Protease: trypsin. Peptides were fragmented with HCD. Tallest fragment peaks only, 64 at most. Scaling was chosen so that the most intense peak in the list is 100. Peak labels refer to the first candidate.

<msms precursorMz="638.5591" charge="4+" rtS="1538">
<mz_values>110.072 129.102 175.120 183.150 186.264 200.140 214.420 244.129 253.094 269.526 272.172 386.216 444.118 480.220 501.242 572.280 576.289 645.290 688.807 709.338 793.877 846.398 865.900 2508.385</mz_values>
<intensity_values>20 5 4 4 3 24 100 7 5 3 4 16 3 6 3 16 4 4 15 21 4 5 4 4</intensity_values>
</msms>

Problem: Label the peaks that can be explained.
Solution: {"175.12": "y1", "272.17": "y2", "386.22": "y3", "501.24": "y4", "572.28": "y5", "709.34": "y6", "846.40": "y7", "645.29": "y12²⁺", "688.81": "y13²⁺", "793.88": "y15²⁺", "865.90": "y17²⁺", "480.22": "b4", "200.14": "a2", "244.13": "internal VSG", "253.09": "internal HD", "110.07": "immonium H"}

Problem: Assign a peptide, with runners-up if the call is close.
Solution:
  NIHDNKVSGPLSGNSANHHADNPR (0.99)

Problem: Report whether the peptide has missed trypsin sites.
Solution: 1 missed, following K6.

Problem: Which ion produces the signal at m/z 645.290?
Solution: You are looking at y12²⁺ at m/z 645.290, which corresponds to the last 12 residues (GNSANHHADNPR), charge 2+.